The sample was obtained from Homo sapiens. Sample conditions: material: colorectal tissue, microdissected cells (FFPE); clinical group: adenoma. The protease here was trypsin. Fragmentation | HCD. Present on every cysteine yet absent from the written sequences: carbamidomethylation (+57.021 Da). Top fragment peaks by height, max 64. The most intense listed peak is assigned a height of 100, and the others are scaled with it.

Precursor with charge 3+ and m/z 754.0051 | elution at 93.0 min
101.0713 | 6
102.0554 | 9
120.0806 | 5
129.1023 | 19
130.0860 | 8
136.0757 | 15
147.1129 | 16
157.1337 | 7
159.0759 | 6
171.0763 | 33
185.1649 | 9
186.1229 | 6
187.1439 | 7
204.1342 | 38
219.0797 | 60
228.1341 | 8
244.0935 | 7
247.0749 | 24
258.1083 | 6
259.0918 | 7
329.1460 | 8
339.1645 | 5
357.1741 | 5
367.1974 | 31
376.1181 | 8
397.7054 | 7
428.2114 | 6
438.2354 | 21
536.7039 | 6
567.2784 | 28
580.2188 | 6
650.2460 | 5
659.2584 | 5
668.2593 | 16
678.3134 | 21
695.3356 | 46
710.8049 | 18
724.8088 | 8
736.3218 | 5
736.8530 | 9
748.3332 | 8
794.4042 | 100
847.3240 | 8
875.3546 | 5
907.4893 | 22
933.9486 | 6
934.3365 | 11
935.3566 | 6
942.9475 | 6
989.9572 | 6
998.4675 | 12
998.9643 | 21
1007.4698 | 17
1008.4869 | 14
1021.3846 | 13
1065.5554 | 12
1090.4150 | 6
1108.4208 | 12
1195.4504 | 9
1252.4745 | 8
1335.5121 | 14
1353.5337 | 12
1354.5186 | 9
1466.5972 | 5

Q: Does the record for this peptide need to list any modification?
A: No modification to report.

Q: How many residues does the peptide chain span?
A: 21 residues.

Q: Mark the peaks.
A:
- 101.0713: imm(Q)
- 102.0554: imm(E)
- 129.1023: y1-H2O
- 130.0860: y1-NH3
- 136.0757: imm(Y)
- 147.1129: y1
- 159.0759: internal-AS
- 186.1229: y2-H2O
- 204.1342: y2
- 219.0797: a2
- 228.1341: internal-VQ
- 247.0749: b2
- 258.1083: internal-QE
- 259.0918: internal-EE
- 329.1460: internal-QEA
- 339.1645: y6-H2O++
- 357.1741: internal-VQE
- 367.1974: y3
- 376.1181: b3
- 397.7054: y7++
- 428.2114: internal-VQEA
- 438.2354: y4
- 567.2784: y5
- 668.2593: b13-H2O++
- 678.3134: y6-NH3
- 695.3356: y6
- 724.8088: b14-H2O++
- 748.3332: precursor-NH3+++
- 794.4042: y7
- 847.3240: b7
- 907.4893: y8
- 933.9486: y18-H2O++
- 942.9475: y18++
- 998.4675: y19-H2O++
- 998.9643: y19-NH3++
- 1007.4698: y19++
- 1021.3846: b9
- 1065.5554: y10
- 1090.4150: b10-H2O
- 1108.4208: b10
- 1195.4504: b11
- 1252.4745: b12
- 1335.5121: b13-H2O
- 1353.5337: b13
- 1466.5972: b14

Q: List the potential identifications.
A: {"DMEEDRASSSSGTIVQEAYGK": "99%"}

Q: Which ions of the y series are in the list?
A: y1, y2, y3, y4, y5, y6, y7, y8, y10, y18 and y19.